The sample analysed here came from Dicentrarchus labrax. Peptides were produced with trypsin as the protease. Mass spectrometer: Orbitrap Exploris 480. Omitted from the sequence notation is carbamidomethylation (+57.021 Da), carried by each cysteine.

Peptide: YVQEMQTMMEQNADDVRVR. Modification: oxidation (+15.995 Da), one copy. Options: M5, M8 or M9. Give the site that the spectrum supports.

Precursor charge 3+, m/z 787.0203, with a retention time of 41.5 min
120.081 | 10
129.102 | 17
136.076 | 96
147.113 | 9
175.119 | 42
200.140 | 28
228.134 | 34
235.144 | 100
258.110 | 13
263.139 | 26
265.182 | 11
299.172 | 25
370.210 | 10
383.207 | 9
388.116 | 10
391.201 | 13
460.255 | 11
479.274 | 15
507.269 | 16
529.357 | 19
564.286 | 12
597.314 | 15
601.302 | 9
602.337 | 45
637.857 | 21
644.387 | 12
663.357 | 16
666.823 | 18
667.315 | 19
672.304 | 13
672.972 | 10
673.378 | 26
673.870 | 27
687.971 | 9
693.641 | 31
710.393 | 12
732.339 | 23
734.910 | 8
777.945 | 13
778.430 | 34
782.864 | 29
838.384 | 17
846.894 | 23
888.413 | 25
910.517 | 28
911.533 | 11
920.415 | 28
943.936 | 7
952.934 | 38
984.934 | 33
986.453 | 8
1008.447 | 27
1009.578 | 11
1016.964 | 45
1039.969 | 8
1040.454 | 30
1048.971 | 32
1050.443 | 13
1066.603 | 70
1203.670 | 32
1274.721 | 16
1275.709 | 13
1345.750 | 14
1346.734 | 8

The site is M5: YVQEM(ox)QTMMEQNADDVRVR. Judged by y12++ at 732.339, y13++ at 782.864 and y14++ at 846.894, the fit is to M5 and not to M8. Putting the modification on M5 matches y12++ at 732.339, y13++ at 782.864 and y14++ at 846.894; putting it on M9 does not.

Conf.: confident
Fragment assignments: a2+ (235.144); immonium Y (136.076); y17-CH4SO++ (1016.964); y1+ (175.119); y16-CH4SO++ (952.934); y16++ (984.934); y17++ (1048.971); y17-NH3++ (1040.454); y13++ (782.864); y15++ (920.415); b2+ (263.139); y15-CH4SO++ (888.413); y14++ (846.894); y12++ (732.339); y4+ (529.357); y11++ (666.823); y14-NH3++ (838.384); b3+ (391.201); y5+ (644.387); y4++ (265.182); y10++ (601.302); y17-H2O++ (1039.969)